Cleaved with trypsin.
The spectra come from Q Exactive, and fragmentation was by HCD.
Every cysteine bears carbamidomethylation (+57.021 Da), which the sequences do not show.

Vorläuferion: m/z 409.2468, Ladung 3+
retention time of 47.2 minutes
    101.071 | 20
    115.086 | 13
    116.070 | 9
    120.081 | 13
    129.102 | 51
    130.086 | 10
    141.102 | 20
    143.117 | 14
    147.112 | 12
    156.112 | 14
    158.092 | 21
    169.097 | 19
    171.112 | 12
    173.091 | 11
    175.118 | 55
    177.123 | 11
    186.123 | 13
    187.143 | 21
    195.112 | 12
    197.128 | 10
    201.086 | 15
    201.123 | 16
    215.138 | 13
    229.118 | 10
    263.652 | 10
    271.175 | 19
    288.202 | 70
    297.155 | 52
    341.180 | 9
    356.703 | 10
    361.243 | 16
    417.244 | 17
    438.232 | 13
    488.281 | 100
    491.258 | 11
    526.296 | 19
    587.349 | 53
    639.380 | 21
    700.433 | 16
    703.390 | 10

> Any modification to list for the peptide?
No, none.

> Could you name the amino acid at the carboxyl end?
Arginine, symbol R.

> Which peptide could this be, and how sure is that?
TKPAQIVAEIR
Assignment confidence: 98%

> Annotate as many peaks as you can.
imm(Q): 101.071
internal-PA-28: 141.102
internal-VA-28: 143.117
y1-17: 158.092
internal-PA: 169.097
internal-VA: 171.112
internal-AE-28: 173.091
y1: 175.118
internal-AE: 201.086
b5^2+: 263.652
y2-17: 271.175
y2: 288.202
internal-PAQ: 297.155
y3: 417.244
y4: 488.281
b5: 526.296
y5: 587.349
b6: 639.380
y6: 700.433

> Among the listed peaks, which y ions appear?
y1, y2, y3, y4, y5 and y6.